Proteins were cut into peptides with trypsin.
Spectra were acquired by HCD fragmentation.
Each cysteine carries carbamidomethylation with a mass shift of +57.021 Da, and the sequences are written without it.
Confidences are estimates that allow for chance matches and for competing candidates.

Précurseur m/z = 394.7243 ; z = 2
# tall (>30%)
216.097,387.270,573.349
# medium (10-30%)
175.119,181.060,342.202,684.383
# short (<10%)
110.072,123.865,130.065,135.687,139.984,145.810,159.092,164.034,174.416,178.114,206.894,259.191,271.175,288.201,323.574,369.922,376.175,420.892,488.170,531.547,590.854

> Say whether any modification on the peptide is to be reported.
No, none.

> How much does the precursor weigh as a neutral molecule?
787.434 Da, found by subtracting 1.00728 from the m/z and multiplying the difference by 2.

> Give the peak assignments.
159.092: Imm-W; 175.119: y1; 216.097: b2; 271.175: y2-NH3; 288.201: y2; 387.270: y3; 573.349: y4; 684.383: y5-NH3

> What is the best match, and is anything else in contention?
SQWVLR
Assignment confidence: 0.95